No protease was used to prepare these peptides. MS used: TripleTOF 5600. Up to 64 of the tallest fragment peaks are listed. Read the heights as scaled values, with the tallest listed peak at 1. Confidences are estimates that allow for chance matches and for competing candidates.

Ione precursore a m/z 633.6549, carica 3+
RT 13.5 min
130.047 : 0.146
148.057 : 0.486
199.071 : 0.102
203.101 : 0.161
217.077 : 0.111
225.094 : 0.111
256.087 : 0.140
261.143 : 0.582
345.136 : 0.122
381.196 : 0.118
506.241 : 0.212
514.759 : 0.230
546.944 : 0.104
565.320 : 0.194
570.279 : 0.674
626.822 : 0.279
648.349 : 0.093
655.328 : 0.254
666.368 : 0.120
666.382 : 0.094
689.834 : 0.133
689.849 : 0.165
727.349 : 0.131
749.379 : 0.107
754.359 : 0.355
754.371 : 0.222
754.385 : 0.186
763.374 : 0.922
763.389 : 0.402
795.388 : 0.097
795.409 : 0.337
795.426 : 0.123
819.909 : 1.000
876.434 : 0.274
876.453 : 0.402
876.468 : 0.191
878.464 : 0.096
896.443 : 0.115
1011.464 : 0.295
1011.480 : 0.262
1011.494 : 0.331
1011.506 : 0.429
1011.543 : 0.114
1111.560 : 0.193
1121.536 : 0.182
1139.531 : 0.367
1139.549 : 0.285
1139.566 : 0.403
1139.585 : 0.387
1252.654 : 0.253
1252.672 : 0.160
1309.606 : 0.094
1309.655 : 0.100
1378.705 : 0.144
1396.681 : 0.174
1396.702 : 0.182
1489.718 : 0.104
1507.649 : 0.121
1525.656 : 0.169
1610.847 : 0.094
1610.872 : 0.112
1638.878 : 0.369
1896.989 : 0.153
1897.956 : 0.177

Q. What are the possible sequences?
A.
  SHRIATETDQIGSEIIE	secure

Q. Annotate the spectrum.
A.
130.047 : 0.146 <y_1-H2O>
148.057 : 0.486 <y_1>
199.071 : 0.102 <n/a>
203.101 : 0.161 <n/a>
217.077 : 0.111 <n/a>
225.094 : 0.111 <b_2>
256.087 : 0.140 <n/a>
261.143 : 0.582 <y_2>
345.136 : 0.122 <int(TDQ)>
381.196 : 0.118 <b_3>
506.241 : 0.212 <b_9++>
514.759 : 0.230 <n/a>
546.944 : 0.104 <n/a>
565.320 : 0.194 <b_5>
570.279 : 0.674 <b_10++>
626.822 : 0.279 <b_11++>
648.349 : 0.093 <b_6-H2O>
655.328 : 0.254 <b_12++>
666.368 : 0.120 <b_6>
666.382 : 0.094 <n/a>
689.834 : 0.133 <b_13-H2O++>
689.849 : 0.165 <n/a>
727.349 : 0.131 <n/a>
749.379 : 0.107 <n/a>
754.359 : 0.355 <b_14-H2O++>
754.371 : 0.222 <n/a>
754.385 : 0.186 <n/a>
763.374 : 0.922 <b_14++>
763.389 : 0.402 <n/a>
795.388 : 0.097 <n/a>
795.409 : 0.337 <b_7>
795.426 : 0.123 <n/a>
819.909 : 1.000 <b_15++>
876.434 : 0.274 <n/a>
876.453 : 0.402 <b_16++>
876.468 : 0.191 <n/a>
878.464 : 0.096 <b_8-H2O>
896.443 : 0.115 <b_8>
1011.464 : 0.295 <n/a>
1011.480 : 0.262 <b_9>
1011.494 : 0.331 <n/a>
1011.506 : 0.429 <n/a>
1011.543 : 0.114 <n/a>
1111.560 : 0.193 <a_10>
1121.536 : 0.182 <b_10-H2O>
1139.531 : 0.367 <n/a>
1139.549 : 0.285 <b_10>
1139.566 : 0.403 <n/a>
1139.585 : 0.387 <n/a>
1252.654 : 0.253 <b_11>
1252.672 : 0.160 <n/a>
1309.606 : 0.094 <n/a>
1309.655 : 0.100 <b_12>
1378.705 : 0.144 <b_13-H2O>
1396.681 : 0.174 <b_13>
1396.702 : 0.182 <n/a>
1489.718 : 0.104 <n/a>
1507.649 : 0.121 <n/a>
1525.656 : 0.169 <n/a>
1610.847 : 0.094 <n/a>
1610.872 : 0.112 <n/a>
1638.878 : 0.369 <n/a>
1896.989 : 0.153 <n/a>
1897.956 : 0.177 <n/a>